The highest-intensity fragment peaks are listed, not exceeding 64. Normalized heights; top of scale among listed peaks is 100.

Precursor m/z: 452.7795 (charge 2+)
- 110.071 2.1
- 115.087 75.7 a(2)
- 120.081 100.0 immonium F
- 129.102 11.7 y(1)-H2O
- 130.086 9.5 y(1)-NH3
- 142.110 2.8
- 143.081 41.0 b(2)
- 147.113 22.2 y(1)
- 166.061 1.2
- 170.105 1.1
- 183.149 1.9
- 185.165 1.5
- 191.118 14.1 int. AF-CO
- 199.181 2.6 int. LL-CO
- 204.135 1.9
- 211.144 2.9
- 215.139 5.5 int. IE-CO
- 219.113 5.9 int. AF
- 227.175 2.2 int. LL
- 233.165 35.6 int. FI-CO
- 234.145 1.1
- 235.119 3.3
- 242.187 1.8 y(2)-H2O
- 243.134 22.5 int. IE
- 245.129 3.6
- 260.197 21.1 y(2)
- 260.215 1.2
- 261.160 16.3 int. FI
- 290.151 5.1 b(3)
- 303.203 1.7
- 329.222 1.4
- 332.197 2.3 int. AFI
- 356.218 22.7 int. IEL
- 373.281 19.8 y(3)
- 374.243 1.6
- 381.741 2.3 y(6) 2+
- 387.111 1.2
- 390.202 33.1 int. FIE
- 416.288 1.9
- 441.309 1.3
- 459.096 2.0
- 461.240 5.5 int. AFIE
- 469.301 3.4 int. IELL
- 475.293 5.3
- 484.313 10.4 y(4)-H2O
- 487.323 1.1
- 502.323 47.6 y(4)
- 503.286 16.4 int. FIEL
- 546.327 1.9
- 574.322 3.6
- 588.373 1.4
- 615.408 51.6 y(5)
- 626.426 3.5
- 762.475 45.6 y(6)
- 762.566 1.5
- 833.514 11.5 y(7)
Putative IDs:
1) AAFIELLK [almost certain, 99%]
Modifications: none
Molecular formula: C44H73N9O11
Theoretical neutral mass: 903.5430 Da
Explained intensity: 92%
Backbone bonds with an ion: 7 of 7
Source protein: Aminotransferase class I/II-fold pyridoxal phosphate-dependent enzyme (GQ588_13320, A0A857DLR6)
Location: 312-319
Taxon: Dehalobacter restrictus
Stretches of unproven order: none

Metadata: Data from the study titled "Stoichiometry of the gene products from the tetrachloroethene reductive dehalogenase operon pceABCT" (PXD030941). The sample originates from Dehalobacter restrictus. Cleavage enzyme: trypsin. These are HCD spectra acquired on Orbitrap Exploris 480.